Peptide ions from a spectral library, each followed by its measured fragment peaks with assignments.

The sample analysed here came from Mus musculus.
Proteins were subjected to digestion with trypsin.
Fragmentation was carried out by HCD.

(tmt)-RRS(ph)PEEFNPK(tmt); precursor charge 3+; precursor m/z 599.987
110.072 146
120.081 73 immonium F
176.160 41
227.103 101
230.171 331 tag ion
237.169 124 y2++
241.674 46
250.679 125
277.163 82
297.689 38
306.201 110 b3-H3PO4++
306.693 39
315.204 35
319.211 29
344.251 48
376.277 245 y1+
386.272 75 b1+
405.252 29
405.744 32
414.257 98
419.742 31
428.255 82
469.775 44
473.330 783 y2+
475.258 41
478.779 35
483.770 116 b6-H3PO4++
492.775 39
517.268 84
534.795 34
543.309 44
548.327 49
551.990 28
553.321 84
555.978 44
557.305 30 b7-H3PO4++
557.995 94
561.653 497
567.328 999 precursor-H3PO4+++
573.332 626
585.795 29
587.374 88 y3+
591.819 29
598.343 36
605.812 97
611.396 35 b3-H3PO4+
614.326 110 b8-H3PO4++
623.329 32
671.857 78
734.442 41 y4+
756.401 32
763.412 124
771.423 139
771.924 162
773.428 125
778.408 35
780.928 80
781.932 81
785.925 80
786.926 112
787.424 125
845.472 30 y5-H2O+
863.486 34 y5+
1089.580 40 y7+
Match probability: 0.99

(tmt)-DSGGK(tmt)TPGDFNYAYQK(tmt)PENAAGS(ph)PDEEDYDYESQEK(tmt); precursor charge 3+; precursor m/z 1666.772
121.029 20
136.076 39 immonium Y
138.055 529
144.066 99
155.126 19
158.136 19
159.133 20
167.034 34
168.066 237
173.150 67
176.160 35
186.077 150
186.153 43
188.160 59
204.087 368
229.168 19
230.171 999 tag ion
248.181 40
273.213 35
274.093 112
292.104 43
313.244 59
345.198 139 b1+
366.140 122
376.277 268 y1+
386.260 19
432.230 36 b2+
455.319 20 K(tmt)P internal
505.319 135 y2+
546.271 20 b4+
633.377 73 y3+
637.345 87 b9++
720.411 223 y4+
767.900 50 b11++
835.433 40
849.448 100 y5+
875.540 77 a5+
884.951 34 b13++
903.533 152 b5+
929.485 36
976.585 79 a6+
986.569 61 b6-H2O+
1004.578 136 b6+
1012.517 206 y6+
1030.513 20 b15++
1127.544 67 y7+
1195.146 68
1200.634 40 b16-NH3++
1209.138 93 b16++
1273.684 147 b9+
1290.609 101 y8+
1379.218 60 b19++
1379.700 48
1405.632 39 y9+
1414.717 48 b20++
1450.740 39
1513.258 32 b23-H3PO4++
1634.448 104
1663.718 42 y11+
1697.847 44 b12+
1768.894 20 b13+
1875.811 60 y13+
1931.943 35 b14+
2059.999 37 b15+
Match probability: 0.99

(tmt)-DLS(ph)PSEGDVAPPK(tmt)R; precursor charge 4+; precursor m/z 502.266
102.056 109 immonium E
112.088 14 immonium R-NH3
118.282 13
122.061 58
138.092 27
167.082 28
175.119 60 y1+
187.108 17
220.466 22
220.477 49
230.170 108 tag ion
241.152 22
250.158 138
252.170 15
272.125 50 GDV internal
273.213 50
284.089 17
289.679 62
298.182 22
298.685 999
312.683 15
333.196 75
342.201 87
345.198 221 b1+
347.193 79
355.161 23
355.233 85 y4-NH3++
356.199 17
363.746 211 y4++
389.131 18 SEGD internal
399.265 194 y5++
430.290 17 a2+
448.799 350 y6++
458.283 45 b2+
475.310 48
499.309 152
506.314 47 y7++
527.304 244 b3-H3PO4+
534.823 301 y8++
569.397 28
590.340 52 y9-H2O++
599.345 131 y9++
612.406 29 y3-NH3+
624.849 21
629.437 19 y3+
633.855 48 y10-H2O++
642.860 184 y10++
666.452 22
693.378 77
709.456 74 y4-NH3+
711.390 27 b5-H3PO4+
726.485 81 y4+
797.520 49 y5+
1592.135 20
Match probability: 0.98

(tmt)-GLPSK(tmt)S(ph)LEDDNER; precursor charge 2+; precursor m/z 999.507
112.088 36 immonium R-NH3
138.055 128
144.066 18
155.126 35
156.124 23
159.133 19
168.066 35
173.150 20
175.119 194 y1+
176.160 19
186.077 24
186.154 22
204.087 50
230.171 225 tag ion
248.181 36
259.197 27 a1+
287.192 151 b1+
304.163 18 y2+
372.282 155 a2+
400.277 186 b2+
401.180 28 y3-NH3+
418.205 249 y3+
533.233 185 y4+
584.363 16 b4+
648.260 55 y5+
684.402 21 b9-H3PO4++
741.917 24 b10-H3PO4++
750.879 127 y11-H3PO4++
798.938 18 b11-H3PO4++
807.424 21 y12-H3PO4++
863.455 21 b12-H3PO4++
871.960 17
872.459 39
890.387 45 y7+
913.627 20 a5+
920.499 51
929.508 33
932.997 16
936.520 23
941.510 94
941.618 18 b5+
941.999 72
950.515 999 precursor-H3PO4++
959.410 43 y8-H3PO4+
959.521 236
968.530 21
1010.643 31 b6-H3PO4+
1083.556 22
1344.647 19
1367.798 52 b9-H3PO4+
1403.698 19 y10-H3PO4+
1482.831 54 b10-H3PO4+
1483.724 22
1500.747 117 y11-H3PO4+
1518.760 23
1670.865 42
1724.874 25
1725.891 30
1727.884 29
1741.900 61
1742.900 84
1744.911 107
1760.912 24
1762.910 22
Match probability: 0.99

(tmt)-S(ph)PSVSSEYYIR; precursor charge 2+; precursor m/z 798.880
112.088 66 immonium R-NH3
116.071 84
136.076 532 immonium Y
139.659 40
156.114 46
158.093 39 y1-NH3+
173.150 545
175.120 607 y1+
175.157 74
176.160 298
186.153 70
188.160 79
196.108 48
220.479 124
220.489 53
224.103 44
230.171 621 tag ion
249.160 56
271.177 139 y2-NH3+
289.208 151
299.140 44
299.192 767
317.203 373
369.174 69 a1+
397.170 371 b1+
434.244 55 y3-NH3+
587.269 44 PSVSSE internal
600.357 51
614.330 308 y4+
662.317 45 b4-H2O+
740.887 79
749.892 519 precursor-H3PO4++
758.898 999
789.873 54 precursor-H2O++
830.405 54 y6+
865.586 46
885.458 128 b7-H3PO4+
903.467 119
917.432 265 y7+
1016.508 135 y8+
1103.539 64 y9+
1170.581 49
1182.577 73 y10-H2O+
1200.592 822 y10+
1256.337 51
1269.613 152
1308.620 53
1323.619 192
1326.633 354
1340.648 51
1341.640 76
1343.650 140
1361.675 52
1362.672 68
Match probability: 0.99

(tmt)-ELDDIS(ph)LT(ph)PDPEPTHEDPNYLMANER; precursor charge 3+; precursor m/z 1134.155
101.072 90
102.056 109 immonium E
110.072 512 immonium H
120.081 155
136.076 282 immonium Y
141.103 103
153.103 75
159.077 78
167.082 117
169.098 94
171.113 76 PT-CO internal
175.120 281 y1+
181.098 96 PT-H2O internal
183.150 102
185.093 102 PD-CO internal
199.108 213 PT internal
212.103 69 PN internal
213.087 128 PD internal
226.119 89
227.103 297 PE internal
230.171 556 tag ion
233.129 73
248.181 335
296.125 89
331.219 67 a1+
359.213 149 b1+
376.277 140
382.136 113 HED internal
439.184 69 PDPE internal
472.299 82 b2+
485.276 105
489.244 113 y4+
580.239 204 PTHED internal
581.259 114
587.324 193 b3+
620.284 103 y5+
646.833 74
702.352 607 b4+
720.375 68
733.365 92 y6+
744.833 125 y12++
806.334 170
815.438 151 b5+
835.375 70 y14-NH3++
843.881 241 y14++
884.457 172 b6-H3PO4+
899.897 76 y15-NH3++
938.917 80
956.929 193 y16++
957.431 257 y16++ isotope
969.546 83
997.537 91 b7-H3PO4+
1049.490 81
1063.166 74
1069.175 222
1080.582 422
1107.528 999 y9+
1222.559 220 y10+
1223.546 112
1292.663 254
1310.669 111
1351.595 156 y11+
1489.646 83
1686.759 115 y14+
Match probability: 0.99